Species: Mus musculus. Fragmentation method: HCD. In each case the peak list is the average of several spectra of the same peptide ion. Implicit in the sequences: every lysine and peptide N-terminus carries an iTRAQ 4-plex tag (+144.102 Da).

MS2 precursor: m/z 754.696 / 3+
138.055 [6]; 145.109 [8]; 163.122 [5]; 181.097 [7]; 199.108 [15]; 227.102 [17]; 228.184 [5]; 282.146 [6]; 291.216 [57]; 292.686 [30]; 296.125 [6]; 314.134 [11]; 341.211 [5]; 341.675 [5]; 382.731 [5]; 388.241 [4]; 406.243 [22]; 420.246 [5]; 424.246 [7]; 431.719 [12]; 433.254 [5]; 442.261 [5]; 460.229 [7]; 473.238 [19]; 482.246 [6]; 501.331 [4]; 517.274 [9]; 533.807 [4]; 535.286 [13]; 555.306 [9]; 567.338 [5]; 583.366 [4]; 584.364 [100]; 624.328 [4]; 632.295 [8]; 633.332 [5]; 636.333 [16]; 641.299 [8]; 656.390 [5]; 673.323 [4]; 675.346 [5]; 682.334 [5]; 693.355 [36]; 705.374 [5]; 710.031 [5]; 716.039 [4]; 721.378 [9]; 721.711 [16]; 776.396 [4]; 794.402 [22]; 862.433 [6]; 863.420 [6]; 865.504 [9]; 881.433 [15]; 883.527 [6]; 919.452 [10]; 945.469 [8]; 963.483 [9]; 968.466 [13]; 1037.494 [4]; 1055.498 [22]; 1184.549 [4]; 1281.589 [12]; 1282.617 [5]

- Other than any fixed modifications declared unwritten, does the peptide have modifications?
  Yes. The peptide carries the following: phosphorylation on T4.

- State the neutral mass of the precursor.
  Evaluating 3 × (m/z − 1.00728) gives 2261.066 Da.

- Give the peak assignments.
  y1 = 291.216, y2 = 406.243, y3 = 535.286, y4 = 636.333, y5 = 693.355, y6 = 794.402, y7 = 881.433, y8 = 968.466, y9 = 1055.498, y10 = 1184.549, y11 = 1281.589, y11^2+ = 641.299, b2 = 388.241, b3 = 501.331, b4 = 682.334, b4^2+ = 341.675, y3-18 = 517.274, y5-18 = 675.346, y6-18 = 776.396, y9-18 = 1037.494, y11-18^2+ = 632.295, b4-98 = 584.364, b4-98^2+ = 292.686, b5-98^2+ = 341.211, b6-18 = 862.433, b6-17 = 863.420, b6-18^2+ = 431.719, b7-18 = 963.483, b7-98^2+ = 442.261, b7-18^2+ = 482.246, b9-98^2+ = 555.306, int(PT-18) = 181.097, int(PT) = 199.108, int(PE) = 227.102, int(PES-18) = 296.125, int(PES) = 314.134, cleaved tag = 145.109

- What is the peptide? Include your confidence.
  SRLT(+79.97)PTTPESSSTGTEDK [secure]

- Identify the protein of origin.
  Sequestosome-1 (Sqstm1, Q64337), residues 266 to 283.